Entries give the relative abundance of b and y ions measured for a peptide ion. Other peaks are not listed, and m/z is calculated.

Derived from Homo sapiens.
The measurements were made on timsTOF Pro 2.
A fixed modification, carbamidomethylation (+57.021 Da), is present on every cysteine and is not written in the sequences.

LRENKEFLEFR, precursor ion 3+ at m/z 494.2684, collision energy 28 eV
270.192 32 b2
321.190 90 b5(2+)
322.187 81 y2
385.711 97 b6(2+)
451.230 100 y3
459.246 37 b7(2+)
513.278 38 b4
564.314 70 y4
641.373 38 b5
711.382 81 y5
770.416 36 b6
840.425 38 y6
917.484 32 b7

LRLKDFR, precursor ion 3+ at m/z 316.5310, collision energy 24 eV
270.192 76 b2
383.277 53 b3
565.309 95 y4
626.398 100 b5
678.393 45 y5

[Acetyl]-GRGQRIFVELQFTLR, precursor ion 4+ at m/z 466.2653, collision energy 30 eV
288.203 100 y2
441.220 95 b4
503.290 69 y8(2+)
536.319 17 y4
775.446 17 y12(2+)

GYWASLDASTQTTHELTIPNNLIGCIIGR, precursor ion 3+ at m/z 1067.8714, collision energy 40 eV
232.140 34 y2
345.224 18 y3
407.171 28 b3
458.309 18 y4
478.208 32 b4
565.241 22 b5
613.837 100 y11(2+)
618.339 27 y5
670.379 61 y12(2+)
675.361 48 y6
678.325 7 b6
720.903 25 y13(2+)
788.445 29 y7
793.352 14 b7
824.866 35 b15(2+)
881.408 19 b16(2+)
901.529 35 y8
931.931 35 b17(2+)
951.421 15 b9
988.473 19 b18(2+)
1015.572 26 y9
1037.000 53 b19(2+)
1126.097 17 y20(2+)
1129.615 28 y10
1169.613 28 y21(2+)
1180.527 17 b11
1205.131 25 y22(2+)
1207.585 18 b22(2+)
1226.667 42 y11
1262.645 48 y23(2+)
1264.127 7 b23(2+)
1292.638 23 b24(2+)
1319.187 7 y24(2+)
1339.751 7 y12
1362.703 36 y25(2+)
1398.221 25 y26(2+)
1429.195 8 b26(2+)
1440.799 28 y13
1491.261 8 y27(2+)

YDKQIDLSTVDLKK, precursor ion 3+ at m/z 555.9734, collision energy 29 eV
275.208 89 y2
301.697 82 y5(2+)
388.292 80 y3
395.737 17 y7(2+)
503.319 46 y4
535.251 34 b4
602.387 18 y5
630.364 100 y11(2+)
648.335 15 b5
694.411 78 y12(2+)
703.435 17 y6
763.362 38 b6
790.467 37 y7
876.446 18 b7
903.551 22 y8

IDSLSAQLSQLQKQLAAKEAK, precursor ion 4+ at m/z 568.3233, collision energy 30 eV
429.756 100 y8(2+)
475.287 73 y4
617.362 9 y6
678.404 39 y12(2+)
730.446 17 y7
778.462 19 y14(2+)
858.504 22 y8
921.526 26 y17(2+)
1114.658 9 y10
1555.917 43 y14